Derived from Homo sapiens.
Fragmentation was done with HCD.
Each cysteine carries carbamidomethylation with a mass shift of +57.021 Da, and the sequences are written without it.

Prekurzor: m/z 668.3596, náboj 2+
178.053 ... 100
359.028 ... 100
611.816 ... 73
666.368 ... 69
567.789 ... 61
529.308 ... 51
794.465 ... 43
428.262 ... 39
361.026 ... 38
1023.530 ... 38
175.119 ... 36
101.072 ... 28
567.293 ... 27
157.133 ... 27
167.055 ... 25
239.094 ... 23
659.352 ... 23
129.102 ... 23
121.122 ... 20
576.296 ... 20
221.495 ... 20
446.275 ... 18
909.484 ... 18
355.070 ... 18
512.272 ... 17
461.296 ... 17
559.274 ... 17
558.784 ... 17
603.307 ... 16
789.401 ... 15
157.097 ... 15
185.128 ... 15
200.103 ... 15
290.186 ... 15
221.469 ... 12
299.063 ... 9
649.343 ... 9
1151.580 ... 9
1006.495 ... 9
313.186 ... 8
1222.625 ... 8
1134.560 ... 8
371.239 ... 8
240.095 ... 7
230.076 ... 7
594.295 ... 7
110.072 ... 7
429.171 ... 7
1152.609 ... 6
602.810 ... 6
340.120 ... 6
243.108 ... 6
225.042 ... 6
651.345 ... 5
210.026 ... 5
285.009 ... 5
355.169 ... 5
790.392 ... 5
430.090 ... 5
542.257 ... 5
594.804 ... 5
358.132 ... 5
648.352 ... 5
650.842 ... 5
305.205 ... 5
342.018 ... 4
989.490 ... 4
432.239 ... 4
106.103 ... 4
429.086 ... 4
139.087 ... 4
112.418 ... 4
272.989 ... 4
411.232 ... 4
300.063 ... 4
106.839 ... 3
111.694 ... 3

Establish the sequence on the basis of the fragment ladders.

The neutral mass is 1334.705 Da for the 2+ precursor at m/z 668.3596.

Here is the y series, read from the C-terminus and starting from water plus a proton (19.018):
y1 175.119: +156.101 = R
y3 371.239: +196.120 = perhaps P + V (order unknown)
y4 428.262: +57.023 = G
y5 529.308: +101.046 = T
y6 666.368: +137.060 = H
y7 794.465: +128.097 = K
y8 909.484: +115.019 = D
y9 1023.530: +114.046 = N
y10 1151.580: +128.050 = Q
y11 1222.625: +71.045 = A
Gap from the last y ion to MH+: 113.09 = L/I

In the b series, reading runs from the N-terminus and begins at a proton (1.007):
b2 185.128: +184.121 = perhaps A + L/I (order unknown)
b3 313.186: +128.058 = Q
b5 542.257: +229.071 = perhaps D + N (order unknown)

Result: LAQNDKHTG[gap 196.120]R, incomplete where a mass is shown. L = Leu or Ile.

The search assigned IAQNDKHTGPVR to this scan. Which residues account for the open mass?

PV weighs 196.121, for the gap of 196.120.
The whole peptide comes to 1334.705 Da, against 1334.705 measured.

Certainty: near certain, 99%
Fragment ions: 101.072: imm. Q, 110.072: imm. H, 157.133: a(2), 175.119: y(1), 185.128: b(2), 200.103: int AQ, 230.076: int ND, 243.108: int QN, 313.186: b(3), 358.132: int QND, 371.239: y(3), 411.232: y(4)-NH3, 428.262: y(4), 429.171: int AQND, 512.272: y(9)^2+, 529.308: y(5), 542.257: b(5), 567.293: y(10)-H2O^2+, 567.789: y(10)-NH3^2+, 576.296: y(10)^2+, 602.810: y(11)-H2O^2+, 603.307: y(11)-NH3^2+, 611.816: y(11)^2+, 648.352: y(6)-H2O, 649.343: y(6)-NH3, 659.352: prec-H2O^2+, 666.368: y(6), 789.401: b(7)-H2O, 790.392: b(7)-NH3, 794.465: y(7), 909.484: y(8), 1006.495: y(9)-NH3, 1023.530: y(9), 1134.560: y(10)-NH3, 1151.580: y(10), 1222.625: y(11)